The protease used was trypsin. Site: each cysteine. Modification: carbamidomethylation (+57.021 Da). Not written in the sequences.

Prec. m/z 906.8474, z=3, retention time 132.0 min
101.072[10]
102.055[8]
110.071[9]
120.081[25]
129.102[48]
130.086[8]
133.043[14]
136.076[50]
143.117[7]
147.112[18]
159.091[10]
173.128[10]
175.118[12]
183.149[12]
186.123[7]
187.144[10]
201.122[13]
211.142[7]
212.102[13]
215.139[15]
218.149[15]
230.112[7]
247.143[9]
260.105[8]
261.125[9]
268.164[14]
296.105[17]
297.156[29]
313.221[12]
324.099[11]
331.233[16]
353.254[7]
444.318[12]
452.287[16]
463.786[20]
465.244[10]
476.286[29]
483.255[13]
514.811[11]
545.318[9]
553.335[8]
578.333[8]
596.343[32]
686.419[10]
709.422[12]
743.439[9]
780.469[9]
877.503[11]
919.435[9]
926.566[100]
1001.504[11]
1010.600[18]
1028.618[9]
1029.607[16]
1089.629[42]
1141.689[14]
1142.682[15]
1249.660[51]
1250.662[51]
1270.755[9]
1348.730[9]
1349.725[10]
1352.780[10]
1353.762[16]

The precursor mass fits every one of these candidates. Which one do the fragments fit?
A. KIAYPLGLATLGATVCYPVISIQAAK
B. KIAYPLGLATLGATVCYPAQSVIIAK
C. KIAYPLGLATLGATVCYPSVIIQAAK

B. The number of matched b and y ions is 15 for A, 17 for B and 15 for C.

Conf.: 99%
Peak identities: 101.072 is imm. Q; 129.102 is y1-H2O; 130.086 is y1-NH3; 133.043 is imm. C(cam); 136.076 is imm. Y; 147.112 is y1; 183.149 is int PL-CO; 187.144 is int TL-CO; 201.122 is y2-NH3; 211.142 is int PL; 212.102 is int GAT-H2O; 215.139 is int TL; 218.149 is y2; 230.112 is int GAT; 260.105 is int VC; 261.125 is int YP; 268.164 is int PLG; 296.105 is int CY-CO; 297.156 is int PAQ; 313.221 is b3; 324.099 is int CY; 331.233 is y3; 444.318 is y4; 452.287 is int PLGLA; 463.786 is y9 2+; 476.286 is b4; 483.255 is int PAQSV; 514.811 is b10 2+; 545.318 is y10 2+; 553.335 is int PLGLAT; 596.343 is int PAQSVI; 686.419 is b6; 743.439 is b7; 926.566 is y9; 1010.600 is b10-H2O; 1028.618 is b10; 1089.629 is y10; 1141.689 is b11; 1142.682 is b11 isotope; 1249.660 is y11; 1250.662 is y11 isotope; 1348.730 is y12; 1349.725 is y12 isotope; 1352.780 is b14-H2O; 1353.762 is b14-NH3